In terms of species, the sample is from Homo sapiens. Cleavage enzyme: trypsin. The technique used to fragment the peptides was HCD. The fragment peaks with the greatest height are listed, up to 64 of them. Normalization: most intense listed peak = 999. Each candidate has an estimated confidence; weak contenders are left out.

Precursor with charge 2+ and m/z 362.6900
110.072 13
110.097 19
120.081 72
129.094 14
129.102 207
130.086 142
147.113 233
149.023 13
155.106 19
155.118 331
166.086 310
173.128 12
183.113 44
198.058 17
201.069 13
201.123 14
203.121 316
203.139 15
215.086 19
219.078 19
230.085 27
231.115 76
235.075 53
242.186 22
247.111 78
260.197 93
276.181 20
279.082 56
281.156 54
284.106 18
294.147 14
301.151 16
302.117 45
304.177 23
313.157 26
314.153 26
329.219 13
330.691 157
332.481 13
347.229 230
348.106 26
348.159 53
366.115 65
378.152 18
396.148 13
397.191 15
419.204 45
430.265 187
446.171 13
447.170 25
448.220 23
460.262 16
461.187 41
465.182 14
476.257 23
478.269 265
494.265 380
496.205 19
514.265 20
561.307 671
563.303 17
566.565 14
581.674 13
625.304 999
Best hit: VMM(+15.99)SLK, probability 55% or VM(+15.99)MSLK, probability 45%
The peaks do not settle the modification site.
Annotation for the leading candidate: 129.102 = y1-H2O, 130.086 = y1-NH3, 147.113 = y1, 173.128 = internal-SL-CO, 183.113 = internal-SL-H2O, 201.123 = internal-SL, 203.121 = a2, 231.115 = b2, 235.075 = internal-M(+15.99)S, 242.186 = y2-H2O, 260.197 = y2, 279.082 = internal-MM(+15.99), 281.156 = y5-CH4SO 2+, 313.157 = y5 2+, 314.153 = b3-CH4SO, 329.219 = y3-H2O, 330.691 = precursor-CH4SO 2+, 347.229 = y3, 348.106 = internal-MM(+15.99)S-H2O, 348.159 = internal-M(+15.99)SL, 366.115 = internal-MM(+15.99)S, 378.152 = b3, 430.265 = y4-CH4SO, 447.170 = b4-H2O, 465.182 = b4, 476.257 = y4-H2O, 494.265 = y4, 561.307 = y5-CH4SO, 625.304 = y5